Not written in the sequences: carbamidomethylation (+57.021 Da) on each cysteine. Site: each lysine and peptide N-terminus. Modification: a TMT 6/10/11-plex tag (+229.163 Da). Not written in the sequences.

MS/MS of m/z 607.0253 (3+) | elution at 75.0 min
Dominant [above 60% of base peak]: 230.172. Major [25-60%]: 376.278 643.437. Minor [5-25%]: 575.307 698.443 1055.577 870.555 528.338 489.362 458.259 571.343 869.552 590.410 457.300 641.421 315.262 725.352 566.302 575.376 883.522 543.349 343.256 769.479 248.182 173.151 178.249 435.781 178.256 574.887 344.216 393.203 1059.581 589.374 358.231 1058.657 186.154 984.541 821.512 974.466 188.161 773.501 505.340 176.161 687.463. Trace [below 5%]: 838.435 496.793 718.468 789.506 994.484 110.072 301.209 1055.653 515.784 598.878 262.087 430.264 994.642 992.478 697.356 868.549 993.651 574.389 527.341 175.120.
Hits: {"QVALGANM(ox)AQTIK": "firm, 99%"}
PTMs: oxidation on M8
Chemical formula: C73[13C]8H141N19[15N]2O23S
Calculated monoisotopic mass: 1818.0439 Da
Explained intensity: 39%
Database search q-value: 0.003
Protein: Pyruvate:ferredoxin oxidoreductase (Dhaf_0054, B8FY18)
Neutral mass: 1818.054 Da
Termini: one end was not made by the enzyme
Residues the ladder does not order: none
Peak labels: 230.172 whole tag, 358.231 b1, 376.278 y1, 457.300 b2, 489.362 y2, 528.338 b3, 590.410 y3, 641.421 b4, 698.443 b5, 718.468 y4, 769.479 b6, 789.506 y5, 883.522 b7

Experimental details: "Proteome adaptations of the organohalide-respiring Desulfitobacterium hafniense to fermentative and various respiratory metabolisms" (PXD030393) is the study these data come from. Sample origin: Desulfitobacterium hafniense DCB-2. The sample: strain: DCB-2; material: cells; extract: OFF-Gel peptide fraction; fraction: 12. Enzyme used for proteolysis: trypsin. Instrument used: Orbitrap Fusion Lumos. Fragmentation used: HCD.